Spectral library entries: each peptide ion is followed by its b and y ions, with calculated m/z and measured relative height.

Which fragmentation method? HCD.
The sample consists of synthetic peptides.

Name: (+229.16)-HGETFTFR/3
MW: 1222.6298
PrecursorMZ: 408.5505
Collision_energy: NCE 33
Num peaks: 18
175.119 31 y1
184.118 81 b1++
212.121 2 y3++
212.629 28 b2++
277.150 54 b3++
285.655 3 y4++
322.187 32 y2
327.674 19 b4++
367.229 41 b1
423.235 100 y3
424.251 50 b2
553.293 45 b3
570.303 53 y4
654.341 18 b4
671.351 32 y5
800.394 3 y6
801.409 2 b5
857.415 2 y7

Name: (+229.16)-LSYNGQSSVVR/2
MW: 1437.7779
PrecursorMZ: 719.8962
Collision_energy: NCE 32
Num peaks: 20
175.119 100 y1
274.187 7 y2
343.254 66 b1
373.256 5 y3
430.286 34 b2
460.288 6 y4
547.320 7 y5
593.350 17 b3
675.378 4 y6
707.393 24 b4
732.400 24 y7
764.414 11 b5
846.443 21 y8
892.473 18 b6
979.505 10 b7
1009.506 23 y9
1066.537 24 b8
1096.538 80 y10
1165.605 25 b9
1264.673 31 b10

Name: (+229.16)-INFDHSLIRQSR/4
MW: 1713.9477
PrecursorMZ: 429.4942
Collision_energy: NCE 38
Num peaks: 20
175.119 25 y1
262.151 8 y2
273.659 2 y4++
330.201 3 y5++
332.861 19 y8+++
343.254 47 b1
386.743 15 y6++
390.210 12 y3
420.227 5 y10+++
428.729 7 b5++
430.259 100 y7++
457.297 84 b2
472.245 5 b6++
498.789 63 y8++
546.311 3 y4
556.302 13 y9++
604.366 13 b3
629.836 3 y10++
686.858 6 y11++
719.393 36 b4